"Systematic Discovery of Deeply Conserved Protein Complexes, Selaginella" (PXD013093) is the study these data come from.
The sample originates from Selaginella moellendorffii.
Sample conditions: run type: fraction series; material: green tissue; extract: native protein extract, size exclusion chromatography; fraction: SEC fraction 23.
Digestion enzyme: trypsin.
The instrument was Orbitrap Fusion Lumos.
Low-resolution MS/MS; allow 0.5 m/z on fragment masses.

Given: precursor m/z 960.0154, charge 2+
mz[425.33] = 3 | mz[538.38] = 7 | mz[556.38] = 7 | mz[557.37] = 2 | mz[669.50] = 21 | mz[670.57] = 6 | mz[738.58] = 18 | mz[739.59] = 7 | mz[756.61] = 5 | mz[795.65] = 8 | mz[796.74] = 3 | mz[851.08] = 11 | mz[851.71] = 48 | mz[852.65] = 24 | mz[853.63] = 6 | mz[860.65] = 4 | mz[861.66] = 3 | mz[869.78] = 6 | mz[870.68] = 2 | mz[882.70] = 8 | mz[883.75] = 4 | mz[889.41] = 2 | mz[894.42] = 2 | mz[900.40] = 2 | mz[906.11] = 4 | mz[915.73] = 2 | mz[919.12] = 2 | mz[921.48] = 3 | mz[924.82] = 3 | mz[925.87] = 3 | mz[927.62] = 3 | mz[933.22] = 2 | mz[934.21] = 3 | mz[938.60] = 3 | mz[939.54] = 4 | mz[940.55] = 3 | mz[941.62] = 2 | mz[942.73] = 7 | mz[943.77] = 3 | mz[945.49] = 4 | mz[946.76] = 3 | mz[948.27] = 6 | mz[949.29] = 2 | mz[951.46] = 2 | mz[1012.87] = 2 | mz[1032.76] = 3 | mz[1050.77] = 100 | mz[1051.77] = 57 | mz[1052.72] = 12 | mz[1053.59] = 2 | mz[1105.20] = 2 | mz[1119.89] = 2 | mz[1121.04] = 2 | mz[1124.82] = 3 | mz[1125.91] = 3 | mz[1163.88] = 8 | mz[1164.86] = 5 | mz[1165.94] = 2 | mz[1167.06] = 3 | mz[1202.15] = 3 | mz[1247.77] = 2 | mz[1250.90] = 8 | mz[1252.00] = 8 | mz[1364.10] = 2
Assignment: (+42.01)-AEVTLLSLPASPFAM(+15.99)SVK
Assignment confidence: good, 90%
Modified residues: acetylation on the N-terminus and oxidation on M15
Molecular formula: C87H143N19O27S
Theoretical neutral mass: 1918.0122 Da
Peak labels:
mz,ion
425.33,b4-H2O
669.50,b6
670.57,b6 iso1
738.58,b7-H2O
739.59,b7-H2O iso1
756.61,b7
795.65,y7
796.74,y7 iso1
851.71,b8-H2O
852.65,b8-H2O iso1
869.78,b8
870.68,b8 iso1
882.70,y8
883.75,y8 iso1
1032.76,y10-H2O
1050.77,y10
1051.77,y10 iso1
1124.82,b11
1125.91,b11 iso1
1163.88,y11
1164.86,y11 iso1
1250.90,y12
1364.10,y13